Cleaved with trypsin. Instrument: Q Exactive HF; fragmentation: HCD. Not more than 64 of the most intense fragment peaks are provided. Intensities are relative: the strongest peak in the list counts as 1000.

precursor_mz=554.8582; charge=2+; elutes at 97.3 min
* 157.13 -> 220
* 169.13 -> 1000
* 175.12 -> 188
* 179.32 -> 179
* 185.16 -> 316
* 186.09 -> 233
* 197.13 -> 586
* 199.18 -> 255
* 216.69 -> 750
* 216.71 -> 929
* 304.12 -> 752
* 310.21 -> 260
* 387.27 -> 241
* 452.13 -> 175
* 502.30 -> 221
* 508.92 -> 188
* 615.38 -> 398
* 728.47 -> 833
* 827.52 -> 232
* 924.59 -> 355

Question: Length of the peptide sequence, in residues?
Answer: Length: 10 residues.

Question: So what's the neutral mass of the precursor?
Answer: It comes to 1107.702 Da, via (m/z − 1.00728) × 2.

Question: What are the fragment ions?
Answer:
mz,ion
175.12,y(1) +R
387.27,y(3) +VL
502.30,y(4) +D
615.38,y(5) +L
728.47,y(6) +L
827.52,y(7) +V
924.59,y(8) +P
157.13,a(2)
310.21,int(IPV)

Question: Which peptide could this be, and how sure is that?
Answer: AIPVLLDVLR
Posterior probability: 0.99

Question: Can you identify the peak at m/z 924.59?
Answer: m/z 924.59 represents y(8), namely the last 8 residues (PVLLDVLR), charge 1+.